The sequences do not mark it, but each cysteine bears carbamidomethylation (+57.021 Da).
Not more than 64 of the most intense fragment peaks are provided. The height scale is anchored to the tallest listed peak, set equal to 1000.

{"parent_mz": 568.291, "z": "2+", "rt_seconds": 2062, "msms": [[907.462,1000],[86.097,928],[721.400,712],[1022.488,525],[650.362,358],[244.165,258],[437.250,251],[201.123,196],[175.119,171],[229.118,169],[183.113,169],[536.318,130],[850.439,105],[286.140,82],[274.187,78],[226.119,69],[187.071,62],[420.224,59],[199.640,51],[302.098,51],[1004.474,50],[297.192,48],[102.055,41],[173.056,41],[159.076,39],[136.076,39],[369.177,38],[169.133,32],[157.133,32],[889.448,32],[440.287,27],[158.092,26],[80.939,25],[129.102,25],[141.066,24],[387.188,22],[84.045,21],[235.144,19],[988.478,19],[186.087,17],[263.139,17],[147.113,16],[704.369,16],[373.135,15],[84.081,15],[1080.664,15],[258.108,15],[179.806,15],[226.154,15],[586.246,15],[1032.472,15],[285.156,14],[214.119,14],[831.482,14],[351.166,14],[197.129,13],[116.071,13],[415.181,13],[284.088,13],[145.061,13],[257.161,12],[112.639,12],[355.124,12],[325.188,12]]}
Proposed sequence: LDGEANVYVR [confident]
PTMs: none; Chemical formula: C49H78N14O17; Cleavages seen: 9 of 9; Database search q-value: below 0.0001; Source protein: Aha1_N domain-containing protein (G4V7D8); Taxon: Schistosoma mansoni; Neutral mass: 1134.567 Da; Residues whose order the peaks leave open: none
Fragment ions: y8 at 907.462 | L/I immonium at 86.097 | y6 at 721.400 | y9 at 1022.488 | y5 at 650.362 | y3 at 437.250 | a2 at 201.123 | y1 at 175.119 | b2 at 229.118 | y4 at 536.318 | y7 at 850.439 | b3 at 286.140 | y2 at 274.187 | int. GE at 187.071 | y3-NH3 at 420.224 | int. DGE at 302.098 | y9-H2O at 1004.474 | E immonium at 102.055 | int. DG at 173.056 | int. GE-CO at 159.076 | Y immonium at 136.076 | y8-H2O at 889.448 | y1-NH3 at 158.092 | a4 at 387.188 | E-H2O immonium at 84.045 | int. VY-CO at 235.144 | int. AN at 186.087 | int. VY at 263.139 | y6-NH3 at 704.369 | int. DGEA at 373.135 | int. GEA at 258.108 | int. ANV at 285.156 | int. NV at 214.119 | b4 at 415.181 | int. DGE-H2O at 284.088 | int. DG-CO at 145.061 | y2-NH3 at 257.161

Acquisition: Sample source (organism): Schistosoma mansoni. Sample conditions: material: esophageal fragment; time: adult, 45 days after mouse infection. Enzymatic digestion was performed using trypsin.